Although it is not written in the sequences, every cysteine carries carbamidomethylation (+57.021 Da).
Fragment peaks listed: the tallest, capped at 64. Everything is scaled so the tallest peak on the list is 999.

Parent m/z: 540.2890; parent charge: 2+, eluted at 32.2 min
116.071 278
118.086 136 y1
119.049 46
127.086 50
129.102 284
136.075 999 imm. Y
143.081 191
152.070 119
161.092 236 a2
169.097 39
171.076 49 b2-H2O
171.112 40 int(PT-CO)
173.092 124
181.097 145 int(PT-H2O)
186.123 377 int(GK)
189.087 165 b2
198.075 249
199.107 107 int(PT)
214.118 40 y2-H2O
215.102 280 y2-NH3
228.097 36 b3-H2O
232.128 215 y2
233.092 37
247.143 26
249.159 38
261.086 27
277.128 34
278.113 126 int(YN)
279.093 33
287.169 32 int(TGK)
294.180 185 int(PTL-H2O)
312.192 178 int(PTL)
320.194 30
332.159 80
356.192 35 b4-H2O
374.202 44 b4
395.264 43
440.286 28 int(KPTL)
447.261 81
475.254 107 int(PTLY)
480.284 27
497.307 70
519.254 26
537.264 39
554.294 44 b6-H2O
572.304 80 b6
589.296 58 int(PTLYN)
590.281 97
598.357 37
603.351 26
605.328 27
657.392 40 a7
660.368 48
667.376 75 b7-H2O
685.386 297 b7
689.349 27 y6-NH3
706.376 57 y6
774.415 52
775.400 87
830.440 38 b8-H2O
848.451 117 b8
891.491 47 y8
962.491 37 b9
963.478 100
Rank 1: STGKPTLYNV
Probability: 99%
PTMs: none
Chemical formula: C48H78N12O16
Calculated mass: 1078.5659 Da
Intensity explained: 65%
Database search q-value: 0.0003
Protein match: Immunoglobulin mu heavy chain (P0DOX6)
Taxon: Homo sapiens
Observed mass: 1078.563 Da
Specificity: one end was not made by the enzyme
Order not fixed by the main ion series: S1-T2, G3-K4, P5-T6

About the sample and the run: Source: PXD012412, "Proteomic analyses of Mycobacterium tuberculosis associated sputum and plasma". Species listed for the study: Mycobacterium tuberculosis and Homo sapiens. Digestion protease: trypsin. Acquisition details: instrument Q Exactive, fragmentation HCD.